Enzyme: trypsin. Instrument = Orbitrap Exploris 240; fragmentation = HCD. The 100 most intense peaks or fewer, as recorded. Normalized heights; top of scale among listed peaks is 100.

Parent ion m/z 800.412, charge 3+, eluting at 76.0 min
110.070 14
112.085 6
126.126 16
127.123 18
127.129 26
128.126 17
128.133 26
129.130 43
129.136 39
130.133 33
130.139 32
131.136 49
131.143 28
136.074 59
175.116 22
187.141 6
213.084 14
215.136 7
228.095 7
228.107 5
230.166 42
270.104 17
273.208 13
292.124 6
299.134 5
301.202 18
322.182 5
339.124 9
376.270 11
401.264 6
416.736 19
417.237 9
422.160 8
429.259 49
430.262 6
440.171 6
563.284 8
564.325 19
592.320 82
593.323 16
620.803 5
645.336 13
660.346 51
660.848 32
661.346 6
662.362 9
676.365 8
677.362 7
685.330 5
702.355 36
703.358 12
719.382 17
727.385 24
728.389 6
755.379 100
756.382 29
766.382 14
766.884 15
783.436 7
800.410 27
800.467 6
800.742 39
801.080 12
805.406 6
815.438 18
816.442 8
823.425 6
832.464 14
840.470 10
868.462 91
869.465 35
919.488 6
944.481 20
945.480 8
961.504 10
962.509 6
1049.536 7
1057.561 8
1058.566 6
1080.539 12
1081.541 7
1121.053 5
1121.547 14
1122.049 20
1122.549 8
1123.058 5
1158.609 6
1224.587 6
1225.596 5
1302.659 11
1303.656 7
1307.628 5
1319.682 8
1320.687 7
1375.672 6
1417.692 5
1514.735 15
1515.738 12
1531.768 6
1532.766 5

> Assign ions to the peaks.
112.09 is immonium R-NH3, 126.13 is reporter, 127.12 is reporter, 127.13 is reporter, 128.13 is reporter, 128.13 is reporter, 129.13 is reporter, 129.14 is reporter, 130.13 is reporter, 130.14 is reporter, 131.14 is reporter, 131.14 is reporter, 136.07 is immonium Y, 175.12 is y1, 187.14 is internal TI-CO, 213.08 is internal PD, 215.14 is internal TI, 230.17 is cleaved tag, 270.10 is internal PDG, 273.21 is a1, 292.12 is internal QY, 301.20 is b1, 322.18 is y2, 401.26 is a2, 416.74 is y7^2+, 417.24 is y7^2+ isotope, 429.26 is b2, 430.26 is b2 isotope, 564.33 is a3, 592.32 is b3, 593.32 is b3 isotope, 645.34 is y5-NH3, 660.35 is y12^2+, 660.85 is y12^2+ isotope, 661.35 is y12^2+ 2nd isotope, 662.36 is y5, 702.36 is y6-NH3, 703.36 is y6-NH3 isotope, 719.38 is y6, 727.39 is a4, 728.39 is a4 isotope, 755.38 is b4, 756.38 is b4 isotope, 766.38 is y14^2+, 766.88 is y14^2+ isotope, 800.41 is parent^3+, 800.74 is parent^3+ isotope, 801.08 is parent^3+ 2nd isotope, 815.44 is y7-NH3, 816.44 is y7-NH3 isotope, 832.46 is y7, 840.47 is a5, 868.46 is b5, 869.47 is b5 isotope, 944.48 is y8-NH3, 945.48 is y8-NH3 isotope, 961.50 is y8, 962.51 is y8 isotope, 1057.56 is y9-NH3, 1058.57 is y9-NH3 isotope, 1080.54 is b7, 1081.54 is b7 isotope, 1158.61 is y10-NH3, 1224.59 is b9, 1225.60 is b9 isotope, 1302.66 is y12-NH3, 1303.66 is y12-NH3 isotope, 1307.63 is b10-H2O, 1319.68 is y12, 1320.69 is y12 isotope, 1417.69 is y13-NH3, 1514.74 is y14-NH3, 1515.74 is y14-NH3 isotope, 1531.77 is y14, 1532.77 is y14 isotope

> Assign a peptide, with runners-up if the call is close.
  (tmt)-AQYYLPDGSTIEIGPSRFR | almost certain, 99%

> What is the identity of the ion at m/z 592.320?
The ion b3 accounts for m/z 592.320: the first 3 residues (AQY), charge 1+.

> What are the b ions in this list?
b1, b2, b3, b4, b5, b7 and b9.